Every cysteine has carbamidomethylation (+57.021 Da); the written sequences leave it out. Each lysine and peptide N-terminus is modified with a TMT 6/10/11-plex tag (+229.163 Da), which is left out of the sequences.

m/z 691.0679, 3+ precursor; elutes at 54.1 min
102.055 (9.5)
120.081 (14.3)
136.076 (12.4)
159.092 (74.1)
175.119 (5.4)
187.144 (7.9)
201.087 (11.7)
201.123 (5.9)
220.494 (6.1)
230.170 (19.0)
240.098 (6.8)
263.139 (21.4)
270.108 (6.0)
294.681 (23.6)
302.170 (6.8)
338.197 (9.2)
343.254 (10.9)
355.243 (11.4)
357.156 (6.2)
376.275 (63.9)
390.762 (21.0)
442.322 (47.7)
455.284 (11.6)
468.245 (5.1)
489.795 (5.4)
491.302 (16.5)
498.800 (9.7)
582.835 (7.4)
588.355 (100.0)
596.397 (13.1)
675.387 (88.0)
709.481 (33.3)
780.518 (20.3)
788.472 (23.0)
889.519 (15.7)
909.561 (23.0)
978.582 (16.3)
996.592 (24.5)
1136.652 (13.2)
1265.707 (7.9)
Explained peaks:
y1 +K 376.275
y2 +D 491.302
y3 +P 588.355
y3^2 294.681
y4 +S 675.387
y4^2 338.197
y5 +I 788.472
y6 +T 889.519
b1 +L 343.254
b2 +V 442.322
b4 +PG 596.397
b5 +L 709.481
b6 +A 780.518
b7 +E 909.561
b8 +S 996.592
b8-18 978.582
b10-18 1265.707
int(AE) 201.087
int(IS) 201.123
int(TIS) 302.170
int(PGLAE) 468.245
imm E 102.055
imm W 159.092
tag ion 230.170
Candidate sequences:
* LVPGLAESWTISPDK: 0.99
Monoisotopic mass: 2070.1767 Da
Mass error: +2.5 ppm
Matched intensity: 80%
Bonds covered: 13 of 14

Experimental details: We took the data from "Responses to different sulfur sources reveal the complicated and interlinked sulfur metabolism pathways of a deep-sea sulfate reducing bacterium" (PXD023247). Taxon: Oceanidesulfovibrio marinus. Sample conditions: run type: fraction series; strain: CS1; material: cells. The proteins were cleaved with trypsin. MS instrument: Q Exactive Plus | fragmentation: HCD.